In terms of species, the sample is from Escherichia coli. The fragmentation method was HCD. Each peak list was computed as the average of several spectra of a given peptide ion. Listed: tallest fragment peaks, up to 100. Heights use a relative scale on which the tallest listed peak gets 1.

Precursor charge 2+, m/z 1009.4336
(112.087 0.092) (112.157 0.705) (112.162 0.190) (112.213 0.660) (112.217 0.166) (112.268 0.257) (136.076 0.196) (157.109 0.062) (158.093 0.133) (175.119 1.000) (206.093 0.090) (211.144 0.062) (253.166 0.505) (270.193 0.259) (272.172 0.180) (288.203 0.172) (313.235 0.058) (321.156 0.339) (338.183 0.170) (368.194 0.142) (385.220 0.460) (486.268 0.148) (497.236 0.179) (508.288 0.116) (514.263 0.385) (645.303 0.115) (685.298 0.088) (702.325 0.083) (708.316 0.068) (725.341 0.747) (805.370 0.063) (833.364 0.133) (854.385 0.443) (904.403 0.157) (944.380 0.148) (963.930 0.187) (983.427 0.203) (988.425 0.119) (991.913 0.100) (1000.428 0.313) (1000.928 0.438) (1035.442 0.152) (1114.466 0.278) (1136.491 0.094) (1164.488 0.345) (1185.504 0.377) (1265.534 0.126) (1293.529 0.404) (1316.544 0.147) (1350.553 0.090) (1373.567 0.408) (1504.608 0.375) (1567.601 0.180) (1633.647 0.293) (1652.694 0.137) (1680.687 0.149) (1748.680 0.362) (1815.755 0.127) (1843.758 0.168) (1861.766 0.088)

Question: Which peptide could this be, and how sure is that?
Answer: IRDEMGMAMEEGC[+57.0215]GIYR - 99%

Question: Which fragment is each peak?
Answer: y1 (175.119) | y2 (338.183) | y4 (508.288) | y6 (725.341) | y7 (854.385) | y8 (983.427) | y9 (1114.466) | y10 (1185.504) | y11 (1316.544) | y12 (1373.567) | y13 (1504.608) | y14 (1633.647) | y15 (1748.680) | b2 (270.193) | b3 (385.220) | b4 (514.263) | b5 (645.303) | b6 (702.325) | b7 (833.364) | b8 (904.403) | b9 (1035.442) | b10 (1164.488) | b11 (1293.529) | b12 (1350.553) | b14 (1567.601) | b15 (1680.687) | b16 (1843.758) | y1-H2O (157.109) | y1-NH3 (158.093) | y2-NH3 (321.156) | y6-NH3 (708.316) | y16-NH3^2+ (944.380) | b2-NH3 (253.166) | b3-NH3 (368.194) | b4-NH3 (497.236) | b6-NH3 (685.298) | a4 (486.268) | a7 (805.370) | a10 (1136.491) | a11 (1265.534) | a15 (1652.694) | a16 (1815.755) | p-H2O^2+ (1000.428) | p-NH3^2+ (1000.928) | Imm-R-NH3 (112.087) | Imm-Y (136.076)

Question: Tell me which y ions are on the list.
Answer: y1, y2, y4, y6, y7, y8, y9, y10, y11, y12, y13, y14 and y15.